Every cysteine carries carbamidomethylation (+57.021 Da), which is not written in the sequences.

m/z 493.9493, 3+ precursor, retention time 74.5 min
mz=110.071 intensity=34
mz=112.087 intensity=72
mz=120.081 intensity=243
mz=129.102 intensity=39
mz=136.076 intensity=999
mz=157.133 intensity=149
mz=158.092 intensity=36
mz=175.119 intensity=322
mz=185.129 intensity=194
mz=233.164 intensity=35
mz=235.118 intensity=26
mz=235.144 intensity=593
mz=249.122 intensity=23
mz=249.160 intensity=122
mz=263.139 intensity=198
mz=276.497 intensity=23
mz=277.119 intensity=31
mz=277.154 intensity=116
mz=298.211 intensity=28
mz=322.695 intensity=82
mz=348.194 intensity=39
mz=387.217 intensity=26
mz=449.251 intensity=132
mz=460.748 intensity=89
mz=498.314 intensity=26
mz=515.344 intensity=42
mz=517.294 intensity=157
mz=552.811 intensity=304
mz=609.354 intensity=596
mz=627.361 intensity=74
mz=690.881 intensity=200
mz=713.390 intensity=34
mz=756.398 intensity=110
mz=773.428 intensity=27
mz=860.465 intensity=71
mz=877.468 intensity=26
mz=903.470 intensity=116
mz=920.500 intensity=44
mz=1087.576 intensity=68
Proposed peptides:
#1 VYLALFEEAIRR (confidence 0.99)
Molecular formula: C69H110N18O18
Theoretical neutral mass: 1478.8245 Da
Error: +1.0 ppm
Explained intensity: 91%
Neutral mass: 1478.826 Da
Residues the ladder does not order: A9-R11
Fragment matches: 112.09 (imm R-NH3), 120.08 (imm F), 136.08 (imm Y), 157.13 (int(LA-CO)), 158.09 (y1-NH3), 175.12 (y1), 185.13 (int(LA)), 235.14 (a2), 249.12 (int(FE-CO)), 249.16 (int(YL-CO)), 263.14 (b2), 277.12 (int(FE)), 277.15 (int(YL)), 298.21 (int(LAL)), 322.70 (y5(2+)), 348.19 (int(YLA)), 387.22 (y6(2+)), 460.75 (y7(2+)), 498.31 (y4-NH3), 515.34 (y4), 517.29 (y8(2+)), 552.81 (y9(2+)), 609.35 (y10(2+)), 627.36 (y5-NH3), 690.88 (y11(2+)), 756.40 (y6-NH3), 773.43 (y6), 903.47 (y7-NH3), 920.50 (y7)

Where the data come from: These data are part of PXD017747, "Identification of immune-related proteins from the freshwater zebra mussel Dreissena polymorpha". Biological source: Dreissena polymorpha. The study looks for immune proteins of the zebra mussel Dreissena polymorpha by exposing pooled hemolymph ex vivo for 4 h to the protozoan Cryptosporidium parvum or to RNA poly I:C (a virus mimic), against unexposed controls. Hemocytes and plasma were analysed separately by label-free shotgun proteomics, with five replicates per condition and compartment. Proteins were digested with trypsin. The experiment used Q Exactive HF as its mass spectrometer.